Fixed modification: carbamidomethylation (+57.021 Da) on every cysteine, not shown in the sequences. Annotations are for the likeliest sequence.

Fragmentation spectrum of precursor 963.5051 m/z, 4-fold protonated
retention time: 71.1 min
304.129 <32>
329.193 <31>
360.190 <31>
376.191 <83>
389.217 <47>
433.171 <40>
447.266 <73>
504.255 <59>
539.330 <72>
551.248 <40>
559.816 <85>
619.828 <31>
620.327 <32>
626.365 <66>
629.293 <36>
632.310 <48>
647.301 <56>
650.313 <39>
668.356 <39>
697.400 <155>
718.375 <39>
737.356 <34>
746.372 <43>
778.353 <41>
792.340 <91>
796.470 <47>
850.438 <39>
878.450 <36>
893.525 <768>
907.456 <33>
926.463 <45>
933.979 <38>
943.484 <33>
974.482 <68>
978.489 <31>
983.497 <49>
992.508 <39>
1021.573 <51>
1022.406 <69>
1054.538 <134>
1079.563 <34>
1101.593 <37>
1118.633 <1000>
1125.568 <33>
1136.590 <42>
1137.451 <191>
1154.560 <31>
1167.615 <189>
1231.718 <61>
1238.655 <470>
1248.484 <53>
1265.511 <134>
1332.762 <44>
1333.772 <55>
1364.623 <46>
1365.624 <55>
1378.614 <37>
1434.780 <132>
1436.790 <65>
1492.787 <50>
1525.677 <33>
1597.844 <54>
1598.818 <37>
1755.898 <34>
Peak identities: {"1118.633": "y11", "893.525": "y9", "1238.655": "b12", "1167.615": "b11", "697.400": "y7", "1054.538": "b10", "1434.780": "b14", "559.816": "y11^2+", "447.266": "y9^2+", "539.330": "y5", "626.365": "y6", "1231.718": "y12", "647.301": "int(PVYGTE)", "1333.772": "y13 isotope", "1597.844": "b15", "1021.573": "y10", "1492.787": "y14", "983.497": "b9", "796.470": "y8", "389.217": "b3", "926.463": "b8", "1332.762": "y13", "992.508": "b19^2+", "718.375": "b6", "668.356": "b13^2+", "933.979": "b18-H2O^2+", "1101.593": "y11-NH3", "878.450": "b17^2+", "1755.898": "b17", "620.327": "b12^2+ isotope", "619.828": "b12^2+", "360.190": "int(PVY)", "329.193": "y3"}
Assignment: IFQLSEAHGALAPVYGTEVLDFCTLPQPVASPIGPR
Estimated probability: 99%
Modifications: only the fixed ones
Molecular formula: C176H272N44O51S
Monoisotopic mass: 3849.9764 Da
Precursor mass error: +3.9 ppm
Explained intensity: 71%
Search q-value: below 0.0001
Neutral mass: 3849.991 Da

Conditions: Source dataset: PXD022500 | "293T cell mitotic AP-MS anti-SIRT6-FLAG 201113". organism=Homo sapiens. The sample: strain: HEK293T; material: cells; treatment: paclitaxel (mitotic arrest); time: mitosis; medium: DMEM with 10% fetal bovine serum; extract: anti-FLAG immunoprecipitation, in-gel digest. Digestion protease: trypsin. Run on Q Exactive HF, fragmented with HCD.